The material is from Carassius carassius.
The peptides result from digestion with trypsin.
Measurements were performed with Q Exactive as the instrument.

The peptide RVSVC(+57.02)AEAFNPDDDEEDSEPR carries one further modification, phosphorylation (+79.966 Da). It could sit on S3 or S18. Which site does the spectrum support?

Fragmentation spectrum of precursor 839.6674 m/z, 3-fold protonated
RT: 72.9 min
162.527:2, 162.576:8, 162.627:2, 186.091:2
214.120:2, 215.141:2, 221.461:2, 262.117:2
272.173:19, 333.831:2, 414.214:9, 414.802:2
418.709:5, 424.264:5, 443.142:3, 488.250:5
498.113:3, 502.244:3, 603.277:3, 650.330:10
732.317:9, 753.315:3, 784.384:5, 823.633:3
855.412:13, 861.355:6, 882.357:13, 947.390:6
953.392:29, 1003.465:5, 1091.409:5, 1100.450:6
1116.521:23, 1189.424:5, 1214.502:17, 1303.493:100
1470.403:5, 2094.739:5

The modification is assigned to S3: RVS(+79.97)VC(+57.02)AEAFNPDDDEEDSEPR. The ion evidence from b8 at 953.392, b10 at 1214.502 and y11 at 1303.493 matches a modified S3 and not a modification on S18.

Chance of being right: 0.99
Explained peaks:
y11: 1303.493
b8: 953.392
b10-H3PO4: 1116.521
y2: 272.173
b10: 1214.502
b8-H3PO4: 855.412
b7: 882.357
y6: 732.317
b9: 1100.450
y7: 861.355
y9: 1091.409
y4: 488.250
b7-H3PO4: 784.384
b4-H3PO4: 424.264
y10-NH3: 1189.424
y5: 603.277
b6: 753.315
internal PDDD: 443.142
internal FN: 262.117